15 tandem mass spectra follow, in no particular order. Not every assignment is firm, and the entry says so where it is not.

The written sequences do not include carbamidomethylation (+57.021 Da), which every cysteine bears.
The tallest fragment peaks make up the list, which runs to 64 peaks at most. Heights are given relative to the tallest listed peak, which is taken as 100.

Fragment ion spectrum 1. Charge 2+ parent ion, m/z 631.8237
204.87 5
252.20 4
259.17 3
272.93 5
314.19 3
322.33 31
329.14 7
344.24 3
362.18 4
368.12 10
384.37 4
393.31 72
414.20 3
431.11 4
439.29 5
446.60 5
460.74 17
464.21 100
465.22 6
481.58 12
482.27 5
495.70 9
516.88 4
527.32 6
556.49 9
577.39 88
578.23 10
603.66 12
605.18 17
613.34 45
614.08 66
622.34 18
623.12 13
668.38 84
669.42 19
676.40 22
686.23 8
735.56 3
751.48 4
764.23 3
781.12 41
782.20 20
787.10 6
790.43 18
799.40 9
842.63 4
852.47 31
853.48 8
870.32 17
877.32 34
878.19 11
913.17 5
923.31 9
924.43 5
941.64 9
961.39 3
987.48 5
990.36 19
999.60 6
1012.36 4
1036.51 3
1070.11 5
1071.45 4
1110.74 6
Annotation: 322.33 (y(2)) | 393.31 (y(3)) | 464.21 (y(4)) | 577.39 (y(5)) | 676.40 (y(6)) | 790.43 (y(7)) | 877.32 (y(8)) | 439.29 (y(8)^2) | 990.36 (y(9)) | 495.70 (y(9)^2) | 272.93 (b(2)) | 686.23 (b(6)) | 799.40 (b(7)) | 870.32 (b(8)) | 941.64 (b(9)) | 368.12 (b(3)-18) | 668.38 (b(6)-18) | 852.47 (b(8)-18) | 1071.45 (b(10)-17) | 465.22 (y(4) 13C) | 578.23 (y(5) 13C) | 669.42 (b(6)-18 13C) | 878.19 (y(8) 13C)
Candidate: E(me)ELSNVLAAM(ox)R
Conf.: possible
Alternatives: EE(me)LSNVLAAM(ox)R [possible]
Positional isomers that this scan does not fully resolve.

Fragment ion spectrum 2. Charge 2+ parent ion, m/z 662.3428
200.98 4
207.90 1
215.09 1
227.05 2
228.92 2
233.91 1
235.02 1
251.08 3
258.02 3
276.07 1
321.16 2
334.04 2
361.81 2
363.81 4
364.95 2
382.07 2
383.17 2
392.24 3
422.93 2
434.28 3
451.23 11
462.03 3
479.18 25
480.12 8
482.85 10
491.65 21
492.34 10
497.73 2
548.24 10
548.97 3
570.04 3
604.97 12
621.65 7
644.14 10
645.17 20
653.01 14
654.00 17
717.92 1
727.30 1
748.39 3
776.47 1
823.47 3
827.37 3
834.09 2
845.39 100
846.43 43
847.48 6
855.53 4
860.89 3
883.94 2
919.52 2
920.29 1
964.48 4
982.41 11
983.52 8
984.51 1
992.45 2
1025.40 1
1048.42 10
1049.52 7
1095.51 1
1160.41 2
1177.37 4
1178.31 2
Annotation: 276.07 (y(2)) | 845.39 (y(7)) | 982.41 (y(8)) | 491.65 (y(8)^2) | 604.97 (y(10)^2) | 479.18 (b(4)) | 1048.42 (b(9)) | 1177.37 (b(10)) | 258.02 (y(2)-18) | 827.37 (y(7)-18) | 964.48 (y(8)-18) | 482.85 (y(8)-18^2) | 645.17 (b(6)-18) | 200.98 (a(2)) | 451.23 (a(4)) | 548.24 (y(4) or y(9)^2) | 480.12 (b(4) 13C) | 846.43 (y(7) 13C) | 983.52 (y(8) 13C) | 1049.52 (b(9) 13C) | 1178.31 (b(10) 13C)
Candidate: DLLHPSLE(me)EEK
Conf.: likely
Alternatives: DLLHPSLEE(me)EK [unlikely]
Positional isomers that this scan does not fully resolve.

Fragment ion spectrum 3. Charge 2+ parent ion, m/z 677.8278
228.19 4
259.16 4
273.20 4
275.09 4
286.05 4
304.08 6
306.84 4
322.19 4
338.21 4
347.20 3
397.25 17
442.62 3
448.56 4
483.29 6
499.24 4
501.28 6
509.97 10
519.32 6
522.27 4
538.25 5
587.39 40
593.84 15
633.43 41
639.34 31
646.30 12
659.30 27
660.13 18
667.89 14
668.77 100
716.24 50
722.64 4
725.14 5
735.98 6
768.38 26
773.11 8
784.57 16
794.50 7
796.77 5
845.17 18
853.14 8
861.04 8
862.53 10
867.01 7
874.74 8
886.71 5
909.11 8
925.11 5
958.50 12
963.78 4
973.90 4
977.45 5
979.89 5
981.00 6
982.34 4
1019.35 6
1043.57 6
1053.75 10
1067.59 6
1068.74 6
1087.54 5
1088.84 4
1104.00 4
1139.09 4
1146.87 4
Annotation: 587.39 (y(5)) | 716.24 (y(6)) | 845.17 (y(7)) | 958.50 (y(8)) | 1087.54 (y(9)) | 593.84 (y(10)^2) | 397.25 (b(4)) | 639.34 (b(6)) | 768.38 (b(7)) | 228.19 (y(2)-18) | 668.77 (precursor-18^2)
Candidate: (+26)-AAVELEEPEDAR
Conf.: probable
Monoisotopic mass: 1353.6412 Da | Share of listed intensity explained: 45%

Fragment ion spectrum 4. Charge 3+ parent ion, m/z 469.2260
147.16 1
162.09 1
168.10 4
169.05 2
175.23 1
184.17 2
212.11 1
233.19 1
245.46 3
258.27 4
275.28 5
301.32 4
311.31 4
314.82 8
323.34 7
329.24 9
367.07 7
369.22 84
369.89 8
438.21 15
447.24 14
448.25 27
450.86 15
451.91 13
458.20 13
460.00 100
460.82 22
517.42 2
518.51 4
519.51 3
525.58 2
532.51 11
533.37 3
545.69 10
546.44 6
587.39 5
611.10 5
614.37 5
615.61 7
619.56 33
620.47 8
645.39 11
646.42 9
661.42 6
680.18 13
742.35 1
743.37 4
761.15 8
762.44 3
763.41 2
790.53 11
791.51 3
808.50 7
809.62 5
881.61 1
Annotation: 147.16 (y(1)) | 275.28 (y(2)) | 532.51 (y(5)) | 645.39 (y(6)) | 323.34 (y(6)^2) | 545.69 (y(10)^2) | 619.56 (y(11)^2) | 761.15 (b(7)) | 533.37 (y(5) 13C)
Candidate: (+26)-AAM(ox)DNSEIAGEKK
Conf.: probable
Monoisotopic mass: 1404.6555 Da | Share of listed intensity explained: 16%

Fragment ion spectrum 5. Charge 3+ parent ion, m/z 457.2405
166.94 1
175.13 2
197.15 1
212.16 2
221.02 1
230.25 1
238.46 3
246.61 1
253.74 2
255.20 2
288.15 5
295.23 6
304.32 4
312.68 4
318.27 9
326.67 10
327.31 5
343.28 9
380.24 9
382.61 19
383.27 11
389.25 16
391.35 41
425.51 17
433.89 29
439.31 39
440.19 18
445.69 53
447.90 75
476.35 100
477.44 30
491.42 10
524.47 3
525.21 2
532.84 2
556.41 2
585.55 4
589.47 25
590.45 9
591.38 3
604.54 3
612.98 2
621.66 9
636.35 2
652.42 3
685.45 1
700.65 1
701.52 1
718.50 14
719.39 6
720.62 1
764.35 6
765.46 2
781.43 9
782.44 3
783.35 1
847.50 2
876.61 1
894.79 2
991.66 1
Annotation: 288.15 (y(2)) | 389.25 (y(3)) | 476.35 (y(4)) | 589.47 (y(5)) | 295.23 (y(5)^2) | 718.50 (y(6)) | 847.50 (y(7)) | 621.66 (y(10)^2) | 380.24 (b(3)) | 652.42 (b(5)) | 326.67 (b(5)^2) | 781.43 (b(6)) | 391.35 (b(6)^2) | 447.90 (b(7)^2) | 491.42 (b(8)^2) | 764.35 (b(6)-17) | 532.84 (b(9)-18^2) | 477.44 (y(4) 13C) | 590.45 (y(5) 13C) | 719.39 (y(6) 13C) | 765.46 (b(6)-17 13C) | 782.44 (b(6) 13C)
Candidate: KNHE(me)EEISTLR
Conf.: possible
Alternatives: KNHEE(me)EISTLR [unlikely]
Positional isomers that this scan does not fully resolve.

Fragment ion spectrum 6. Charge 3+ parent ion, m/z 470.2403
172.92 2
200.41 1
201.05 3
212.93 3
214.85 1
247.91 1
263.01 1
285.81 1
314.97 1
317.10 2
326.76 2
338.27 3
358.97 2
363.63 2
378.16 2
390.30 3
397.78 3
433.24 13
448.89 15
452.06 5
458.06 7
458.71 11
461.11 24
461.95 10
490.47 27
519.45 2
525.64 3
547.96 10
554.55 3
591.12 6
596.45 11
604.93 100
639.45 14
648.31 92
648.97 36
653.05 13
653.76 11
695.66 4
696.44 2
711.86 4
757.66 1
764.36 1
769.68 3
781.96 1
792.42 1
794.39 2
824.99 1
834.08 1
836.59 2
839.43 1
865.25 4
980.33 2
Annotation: 639.45 (y(5)) | 865.25 (y(7)) | 433.24 (y(7)^2) | 490.47 (y(8)^2) | 547.96 (y(9)^2) | 604.93 (y(10)^2) | 648.31 (y(11)^2) | 201.05 (b(2)) | 525.64 (b(9)^2)
Candidate: ISNDNPEE(me)HVLK
Conf.: likely
Alternatives: ISNDNPE(me)EHVLK [unlikely]
Positional isomers that this scan does not fully resolve.

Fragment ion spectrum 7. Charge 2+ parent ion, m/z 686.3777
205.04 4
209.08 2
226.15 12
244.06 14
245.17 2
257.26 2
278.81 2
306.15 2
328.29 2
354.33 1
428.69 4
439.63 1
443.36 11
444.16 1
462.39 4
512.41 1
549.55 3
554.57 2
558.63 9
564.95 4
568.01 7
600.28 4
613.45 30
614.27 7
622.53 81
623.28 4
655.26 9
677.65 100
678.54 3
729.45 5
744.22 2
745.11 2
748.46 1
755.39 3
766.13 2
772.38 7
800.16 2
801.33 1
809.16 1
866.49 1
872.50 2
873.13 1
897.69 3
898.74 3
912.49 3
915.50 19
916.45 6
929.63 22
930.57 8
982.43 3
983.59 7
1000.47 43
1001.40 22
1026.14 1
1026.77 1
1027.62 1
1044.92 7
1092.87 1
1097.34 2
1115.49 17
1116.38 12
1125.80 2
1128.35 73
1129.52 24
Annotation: 244.06 (y(2)) | 443.36 (y(4)) | 915.50 (y(8)) | 1115.49 (y(10)) | 558.63 (y(10)^2) | 622.53 (y(11)^2) | 600.28 (b(5)) | 729.45 (b(6)) | 929.63 (b(8)) | 1000.47 (b(9)) | 1128.35 (b(10)) | 226.15 (y(2)-18) | 755.39 (y(7)-17) | 912.49 (b(8)-17) | 982.43 (b(9)-18) | 983.59 (b(9)-17) | 613.45 (b(11)^2 or y(11)-18^2) | 677.65 (precursor-18^2) | 916.45 (y(8) 13C) | 930.57 (b(8) 13C) | 1001.40 (b(9) 13C) | 1116.38 (y(10) 13C) | 1129.52 (b(10) 13C)
Candidate: KKAEE(me)EAEAKPK
Conf.: probable
Monoisotopic mass: 1370.7405 Da | Share of listed intensity explained: 83%

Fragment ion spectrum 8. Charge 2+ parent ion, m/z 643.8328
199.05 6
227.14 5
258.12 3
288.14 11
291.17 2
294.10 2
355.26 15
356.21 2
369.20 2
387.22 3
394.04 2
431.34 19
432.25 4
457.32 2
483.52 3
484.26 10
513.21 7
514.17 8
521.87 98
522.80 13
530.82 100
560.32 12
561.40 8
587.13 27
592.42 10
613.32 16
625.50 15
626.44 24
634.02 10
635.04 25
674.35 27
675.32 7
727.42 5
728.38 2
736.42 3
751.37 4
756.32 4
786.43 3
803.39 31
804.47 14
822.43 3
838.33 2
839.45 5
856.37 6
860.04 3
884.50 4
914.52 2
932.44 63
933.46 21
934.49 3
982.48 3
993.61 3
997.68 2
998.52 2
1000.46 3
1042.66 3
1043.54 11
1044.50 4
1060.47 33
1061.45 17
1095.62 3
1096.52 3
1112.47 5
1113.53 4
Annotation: 288.14 (y(2)) | 431.34 (y(3)) | 560.32 (y(4)) | 674.35 (y(5)) | 803.39 (y(6)) | 932.44 (y(7)) | 1060.47 (y(8)) | 530.82 (y(8)^2) | 227.14 (b(2)) | 355.26 (b(3)) | 484.26 (b(4)) | 613.32 (b(5)) | 727.42 (b(6)) | 856.37 (b(7)) | 1112.47 (b(9)) | 786.43 (y(6)-17) | 914.52 (y(7)-18) | 1043.54 (y(8)-17) | 521.87 (y(8)-18^2) | 838.33 (b(7)-18) | 839.45 (b(7)-17) | 982.48 (b(8)-17) | 635.04 (precursor-18^2) | 356.21 (b(3) 13C) | 432.25 (y(3) 13C) | 675.32 (y(5) 13C) | 728.38 (b(6) 13C) | 804.47 (y(6) 13C) | 933.46 (y(7) 13C) | 1044.50 (y(8)-17 13C) | 1061.45 (y(8) 13C) | 1113.53 (b(9) 13C)
Candidate: LLQEENEE(me)LR
Conf.: probable
Monoisotopic mass: 1285.6514 Da | Share of listed intensity explained: 75%

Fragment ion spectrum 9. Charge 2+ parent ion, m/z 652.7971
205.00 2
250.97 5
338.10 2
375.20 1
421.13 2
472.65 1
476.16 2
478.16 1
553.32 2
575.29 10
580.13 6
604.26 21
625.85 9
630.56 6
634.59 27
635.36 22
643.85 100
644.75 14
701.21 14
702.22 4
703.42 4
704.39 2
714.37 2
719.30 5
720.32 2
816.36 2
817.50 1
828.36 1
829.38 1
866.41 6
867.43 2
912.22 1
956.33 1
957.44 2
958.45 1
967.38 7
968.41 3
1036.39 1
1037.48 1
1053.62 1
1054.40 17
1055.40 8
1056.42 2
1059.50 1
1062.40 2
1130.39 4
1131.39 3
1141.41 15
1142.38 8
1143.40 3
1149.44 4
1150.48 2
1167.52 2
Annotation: 476.16 (y(4)) | 604.26 (y(5)) | 719.30 (y(6)) | 866.41 (y(7)) | 967.38 (y(8)) | 1054.40 (y(9)) | 1141.41 (y(10)) | 250.97 (b(2)) | 338.10 (b(3)) | 701.21 (b(6)) | 1130.39 (b(10)) | 421.13 (b(4)-18) | 643.85 (precursor-18^2) | 720.32 (y(6) 13C) | 867.43 (y(7) 13C) | 968.41 (y(8) 13C) | 1055.40 (y(9) 13C) | 1131.39 (b(10) 13C) | 1142.38 (y(10) 13C)
Candidate: (+26)-HSSTFDQTAER
Conf.: likely

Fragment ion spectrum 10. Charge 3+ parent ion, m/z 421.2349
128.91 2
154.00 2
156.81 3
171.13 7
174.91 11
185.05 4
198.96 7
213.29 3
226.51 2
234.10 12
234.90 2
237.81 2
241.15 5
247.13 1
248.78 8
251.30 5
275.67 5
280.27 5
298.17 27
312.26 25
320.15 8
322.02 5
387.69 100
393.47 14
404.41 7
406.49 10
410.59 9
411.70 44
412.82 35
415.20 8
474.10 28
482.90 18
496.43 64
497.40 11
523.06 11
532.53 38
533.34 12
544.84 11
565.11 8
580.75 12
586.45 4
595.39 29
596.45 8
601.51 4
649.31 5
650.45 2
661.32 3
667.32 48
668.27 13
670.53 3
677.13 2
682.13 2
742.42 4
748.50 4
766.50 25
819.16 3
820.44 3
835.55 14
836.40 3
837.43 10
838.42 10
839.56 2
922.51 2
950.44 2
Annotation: 312.26 (y(2)) | 213.29 (y(3)^2) | 496.43 (y(4)) | 248.78 (y(4)^2) | 595.39 (y(5)) | 411.70 (y(7)^2) | 482.90 (y(8)^2) | 532.53 (y(9)^2) | 580.75 (y(10)^2) | 387.69 (y(10)^3) | 667.32 (b(6)) | 766.50 (b(7)) | 837.43 (b(8)) | 950.44 (b(9)) | 280.27 (b(3)-18) | 649.31 (b(6)-18) | 171.13 (a(2)) | 298.17 (b(3) or y(5)^2) | 415.20 (precursor-18^3) | 497.40 (y(4) 13C) | 596.45 (y(5) 13C) | 650.45 (b(6)-18 13C) | 668.27 (b(6) 13C)
Candidate: TPVE(me)PEVAIHR
Conf.: possible
Alternatives: TPVEPE(me)VAIHR [unlikely]
Positional isomers that this scan does not fully resolve.

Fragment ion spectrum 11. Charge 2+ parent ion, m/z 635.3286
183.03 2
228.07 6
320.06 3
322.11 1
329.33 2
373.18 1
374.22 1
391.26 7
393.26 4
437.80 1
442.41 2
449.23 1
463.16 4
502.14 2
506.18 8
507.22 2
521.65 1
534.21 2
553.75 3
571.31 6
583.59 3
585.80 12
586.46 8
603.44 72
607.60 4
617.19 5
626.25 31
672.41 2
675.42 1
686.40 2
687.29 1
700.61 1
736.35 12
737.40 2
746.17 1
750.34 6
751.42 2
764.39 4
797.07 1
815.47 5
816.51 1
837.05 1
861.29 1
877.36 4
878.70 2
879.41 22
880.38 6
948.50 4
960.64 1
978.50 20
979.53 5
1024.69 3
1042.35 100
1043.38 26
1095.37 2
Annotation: 393.26 (y(3)) | 736.35 (y(6)) | 879.41 (y(7)) | 1042.35 (y(8)) | 585.80 (y(9)^2) | 228.07 (b(2)) | 391.26 (b(3)) | 534.21 (b(4)) | 764.39 (b(6)) | 877.36 (b(7)) | 948.50 (b(8)) | 626.25 (precursor-18^2) | 737.40 (y(6) 13C) | 880.38 (y(7) 13C) | 1043.38 (y(8) 13C)
Candidate: VKYE(me)TELAM(ox)R
Conf.: likely
Alternatives: VKYETE(me)LAM(ox)R [unlikely]
Positional isomers that this scan does not fully resolve.

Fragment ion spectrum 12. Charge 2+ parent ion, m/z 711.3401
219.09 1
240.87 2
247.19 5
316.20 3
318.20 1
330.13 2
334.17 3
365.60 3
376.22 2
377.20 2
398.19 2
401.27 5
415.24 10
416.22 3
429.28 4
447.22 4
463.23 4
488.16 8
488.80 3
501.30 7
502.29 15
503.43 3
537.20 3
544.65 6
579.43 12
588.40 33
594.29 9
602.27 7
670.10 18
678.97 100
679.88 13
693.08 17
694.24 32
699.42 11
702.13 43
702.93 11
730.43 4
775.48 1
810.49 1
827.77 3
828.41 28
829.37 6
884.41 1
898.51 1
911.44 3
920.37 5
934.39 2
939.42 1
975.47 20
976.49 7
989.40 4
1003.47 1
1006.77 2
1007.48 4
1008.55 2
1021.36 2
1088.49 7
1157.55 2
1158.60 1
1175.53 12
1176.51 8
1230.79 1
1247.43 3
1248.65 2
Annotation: none
Candidate: unassigned

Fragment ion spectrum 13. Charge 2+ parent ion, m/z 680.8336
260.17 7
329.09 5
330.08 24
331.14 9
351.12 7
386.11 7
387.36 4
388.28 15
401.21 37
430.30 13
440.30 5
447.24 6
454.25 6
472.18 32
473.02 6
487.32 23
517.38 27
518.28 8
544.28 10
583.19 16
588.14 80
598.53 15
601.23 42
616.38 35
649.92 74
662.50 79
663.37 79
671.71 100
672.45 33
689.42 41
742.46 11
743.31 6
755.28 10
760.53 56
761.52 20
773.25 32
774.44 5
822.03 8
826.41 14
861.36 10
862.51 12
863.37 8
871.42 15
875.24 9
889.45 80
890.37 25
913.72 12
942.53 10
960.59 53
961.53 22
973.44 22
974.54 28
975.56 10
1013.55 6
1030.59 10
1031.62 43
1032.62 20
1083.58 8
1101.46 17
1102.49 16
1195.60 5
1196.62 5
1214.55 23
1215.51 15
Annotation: 260.17 (y(2)) | 388.28 (y(4)) | 517.38 (y(5)) | 588.14 (y(6)) | 689.42 (y(7)) | 760.53 (y(8)) | 889.45 (y(9)) | 960.59 (y(10)) | 1031.62 (y(11)) | 616.38 (y(13)^2) | 330.08 (b(3)) | 401.21 (b(4)) | 472.18 (b(5)) | 601.23 (b(6)) | 773.25 (b(8)) | 973.44 (b(10)) | 1030.59 (b(11)) | 1101.46 (b(12)) | 1214.55 (b(13)) | 742.46 (y(8)-18) | 871.42 (y(9)-18) | 942.53 (y(10)-18) | 1013.55 (y(11)-18) | 454.25 (b(5)-18) | 583.19 (b(6)-18) | 755.28 (b(8)-18) | 826.41 (b(9)-18) | 1083.58 (b(12)-18) | 671.71 (precursor-18^2) | 473.02 (b(5) 13C) | 518.28 (y(5) 13C) | 743.31 (y(8)-18 13C) | 761.52 (y(8) 13C) | 774.44 (b(8) 13C) | 890.37 (y(9) 13C) | 961.53 (y(10) 13C) | 1032.62 (y(11) 13C) | 1215.51 (b(13) 13C)
Candidate: D(me)AEAAEATAEGALK
Conf.: possible
Alternatives: DAE(me)AAEATAEGALK [possible]
Positional isomers that this scan does not fully resolve.

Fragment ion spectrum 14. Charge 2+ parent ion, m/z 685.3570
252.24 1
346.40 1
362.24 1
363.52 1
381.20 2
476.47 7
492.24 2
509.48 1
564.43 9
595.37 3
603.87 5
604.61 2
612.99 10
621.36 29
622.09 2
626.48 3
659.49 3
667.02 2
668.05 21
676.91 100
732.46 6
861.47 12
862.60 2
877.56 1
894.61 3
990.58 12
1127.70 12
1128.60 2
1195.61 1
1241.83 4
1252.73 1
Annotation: 476.47 (y(4)) | 732.46 (y(6)) | 861.47 (y(7)) | 990.58 (y(8)) | 1127.70 (y(9)) | 564.43 (y(9)^2) | 1241.83 (y(10)) | 894.61 (b(7)) | 1195.61 (b(10)) | 362.24 (b(3)-18) | 492.24 (b(4)-17) | 621.36 (b(5)-17 or y(10)^2) | 862.60 (y(7) 13C) | 1128.60 (y(9) 13C)
Candidate: KNHEEE(me)ISTLR
Conf.: likely

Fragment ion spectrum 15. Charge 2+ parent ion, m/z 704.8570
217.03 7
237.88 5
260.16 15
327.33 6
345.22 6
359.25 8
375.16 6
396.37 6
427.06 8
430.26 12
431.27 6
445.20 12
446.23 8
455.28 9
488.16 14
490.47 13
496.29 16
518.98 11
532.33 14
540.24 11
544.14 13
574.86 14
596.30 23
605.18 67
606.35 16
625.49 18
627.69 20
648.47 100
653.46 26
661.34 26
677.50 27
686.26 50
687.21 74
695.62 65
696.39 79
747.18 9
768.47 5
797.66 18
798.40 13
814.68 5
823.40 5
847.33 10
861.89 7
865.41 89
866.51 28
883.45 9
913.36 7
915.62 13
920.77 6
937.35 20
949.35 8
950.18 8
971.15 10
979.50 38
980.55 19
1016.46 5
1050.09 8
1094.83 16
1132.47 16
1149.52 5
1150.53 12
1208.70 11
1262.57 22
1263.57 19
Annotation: 260.16 (y(2)) | 359.25 (y(3)) | 496.29 (y(4)) | 768.47 (y(6)) | 865.41 (y(7)) | 979.50 (y(8)) | 490.47 (y(8)^2) | 1208.70 (y(10)) | 605.18 (y(10)^2) | 648.47 (y(11)^2) | 430.26 (b(4)) | 544.14 (b(5)) | 913.36 (b(8)) | 1149.52 (b(10)) | 1262.57 (b(11)) | 1132.47 (b(10)-17) | 695.62 (precursor-18^2) | 866.51 (y(7) 13C) | 980.55 (y(8) 13C) | 1263.57 (b(11) 13C)
Candidate: ISNDNPE(me)EHVLK
Conf.: probable
Alternatives: ISNDNPEE(me)HVLK [unlikely]
Positional isomers that this scan does not fully resolve.
Monoisotopic mass: 1407.6994 Da | Share of listed intensity explained: 46%

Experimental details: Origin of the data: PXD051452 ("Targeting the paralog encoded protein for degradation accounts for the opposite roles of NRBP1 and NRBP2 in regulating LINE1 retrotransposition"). The sample under study is from Homo sapiens. CHAPS lysis, anti-NRBP1/2 or IgG immunoprecipitation on Protein G Dynabeads, 4–12% Bis-Tris gel, in-gel trypsin digestion; nanoLC C18 on LTQ Orbitrap XL (TOP5) or Orbitrap Elite (TOP25), data-dependent acquisition. Digestion protease: trypsin. MS2 resolution: low (0.5 m/z tolerance).